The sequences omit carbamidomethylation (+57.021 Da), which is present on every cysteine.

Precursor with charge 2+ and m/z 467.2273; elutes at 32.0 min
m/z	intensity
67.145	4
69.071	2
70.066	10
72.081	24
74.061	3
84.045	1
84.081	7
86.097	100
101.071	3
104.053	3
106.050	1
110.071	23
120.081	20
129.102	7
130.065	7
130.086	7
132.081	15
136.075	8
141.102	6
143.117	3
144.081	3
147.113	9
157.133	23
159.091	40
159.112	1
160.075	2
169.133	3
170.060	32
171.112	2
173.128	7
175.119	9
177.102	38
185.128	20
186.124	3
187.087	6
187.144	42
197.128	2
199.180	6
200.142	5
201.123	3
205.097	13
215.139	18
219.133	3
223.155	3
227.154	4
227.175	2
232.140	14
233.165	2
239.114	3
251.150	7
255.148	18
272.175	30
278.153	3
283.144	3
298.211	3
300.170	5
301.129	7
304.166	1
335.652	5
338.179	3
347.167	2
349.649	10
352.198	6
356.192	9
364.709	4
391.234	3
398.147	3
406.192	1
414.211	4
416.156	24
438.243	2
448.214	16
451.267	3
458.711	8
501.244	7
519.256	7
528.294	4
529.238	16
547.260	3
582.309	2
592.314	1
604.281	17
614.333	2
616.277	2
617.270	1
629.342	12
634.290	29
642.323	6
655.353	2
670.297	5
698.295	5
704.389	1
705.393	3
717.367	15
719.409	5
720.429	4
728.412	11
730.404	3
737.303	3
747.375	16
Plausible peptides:
1. WIDYHIS [0.95]
Formula: C45H60N10O12
Error: +0.9 ppm
Share of listed intensity explained: 36%
Bond coverage: 6 of 6
Organism: Nezara viridula
Termini: one end was not made by the enzyme
Order not shown by the fragments: none
Annotated peaks: 86.097 (imm(L/I)), 106.050 (y1), 110.071 (imm(H)), 136.075 (imm(Y)), 159.091 (imm(W)), 201.123 (y2-H2O), 219.133 (y2), 272.175 (a2), 300.170 (b2), 338.179 (y3-H2O), 356.192 (y3), 414.211 (int(YHI)), 416.156 (int(DYH)), 458.711 (precursor-NH3^2), 501.244 (y4-H2O), 519.256 (y4), 529.238 (int(IDYH)), 616.277 (y5-H2O), 634.290 (y5), 747.375 (y6)

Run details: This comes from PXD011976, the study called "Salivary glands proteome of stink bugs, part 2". Species of origin: Nezara viridula. Sample details: material: salivary glands; sex and stage: mature female; extract: soluble protein extract, trypsin digest. Proteolytic enzyme: trypsin. Run on Q Exactive Plus.